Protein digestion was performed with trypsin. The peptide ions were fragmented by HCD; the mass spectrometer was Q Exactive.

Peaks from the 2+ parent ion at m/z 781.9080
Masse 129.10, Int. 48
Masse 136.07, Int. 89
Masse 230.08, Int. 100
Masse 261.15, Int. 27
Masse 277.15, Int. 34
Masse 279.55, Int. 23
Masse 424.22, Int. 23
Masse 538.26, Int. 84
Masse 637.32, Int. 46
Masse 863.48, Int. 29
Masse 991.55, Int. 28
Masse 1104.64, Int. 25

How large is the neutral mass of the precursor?
Computed: 1561.801 Da. Method: (m/z − 1.00728) × 2.

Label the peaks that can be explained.
y1-H2O = 129.10, imm(Y) = 136.07, b2 = 230.08, y2 = 261.15, y3 = 424.22, y4 = 538.26, y5 = 637.32, y7 = 863.48, y8 = 991.55, y9 = 1104.64

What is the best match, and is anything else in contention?
NDTQLQLIVNYNK, 90%

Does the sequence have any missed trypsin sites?
No, none.